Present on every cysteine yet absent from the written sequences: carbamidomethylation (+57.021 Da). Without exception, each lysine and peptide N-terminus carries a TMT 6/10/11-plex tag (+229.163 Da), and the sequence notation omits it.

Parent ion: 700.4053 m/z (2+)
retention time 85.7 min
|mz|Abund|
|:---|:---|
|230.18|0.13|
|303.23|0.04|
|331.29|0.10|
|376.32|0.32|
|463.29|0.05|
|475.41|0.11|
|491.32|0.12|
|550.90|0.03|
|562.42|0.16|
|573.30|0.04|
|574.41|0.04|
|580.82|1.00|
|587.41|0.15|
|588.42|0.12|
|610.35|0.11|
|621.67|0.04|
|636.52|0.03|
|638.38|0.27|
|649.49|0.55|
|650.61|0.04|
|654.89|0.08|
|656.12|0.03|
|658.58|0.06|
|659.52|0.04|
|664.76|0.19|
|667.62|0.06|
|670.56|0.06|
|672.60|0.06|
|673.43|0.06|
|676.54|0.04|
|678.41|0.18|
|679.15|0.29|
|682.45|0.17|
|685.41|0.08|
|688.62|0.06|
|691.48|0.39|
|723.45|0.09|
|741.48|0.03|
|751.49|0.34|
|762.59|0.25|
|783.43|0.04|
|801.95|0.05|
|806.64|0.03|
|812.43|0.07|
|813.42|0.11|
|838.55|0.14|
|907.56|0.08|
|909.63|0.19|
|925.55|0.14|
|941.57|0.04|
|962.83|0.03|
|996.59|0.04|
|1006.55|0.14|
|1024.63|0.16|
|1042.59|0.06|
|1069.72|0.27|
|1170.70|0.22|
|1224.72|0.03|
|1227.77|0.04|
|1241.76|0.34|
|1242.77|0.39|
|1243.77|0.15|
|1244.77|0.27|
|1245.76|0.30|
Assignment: TCFISSVK
Confidence: 0.99
Next best: none in contention
Modifications: only the fixed ones
Calculated mass: 1398.7947 Da
Precursor error: +1.0 ppm
Share of listed intensity explained: 44%
Organism: Homo sapiens
Measured neutral mass: 1398.796 Da
Order taken from the database: none
Fragment ions: y1 = 376.32; y2 = 475.41; y3 = 562.42; y4 = 649.49; y5 = 762.59; y6 = 909.63; y7 = 1069.72; b1 = 331.29; b2 = 491.32; b3 = 638.38; b4 = 751.49; b5 = 838.55; b6 = 925.55; b7 = 1024.63; b6-H2O = 907.56; b7-H2O = 1006.55; a1 = 303.23; a2 = 463.29; a3 = 610.35; a4 = 723.45; a7 = 996.59; parent-H2O++ = 691.48; y4 13C = 650.61

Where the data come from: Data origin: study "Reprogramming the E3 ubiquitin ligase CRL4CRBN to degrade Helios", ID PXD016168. In terms of species, the sample is from Homo sapiens. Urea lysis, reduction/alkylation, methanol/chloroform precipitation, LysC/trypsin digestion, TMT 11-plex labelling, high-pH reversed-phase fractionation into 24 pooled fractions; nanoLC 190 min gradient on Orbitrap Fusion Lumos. Experimental condition: run type: fraction series; strain: Jurkat; material: cells; health: T-cell acute lymphoblastic leukemia cell line; time: 4 hours; tmt channels: vehicle (DMSO) x3, ALV1 1 µM, ALV2 1 µM; fraction: 15. Digestion was done with trypsin. The spectra come from Orbitrap Fusion Lumos, and fragmentation was by CID. Fragment tolerance: 0.5 m/z.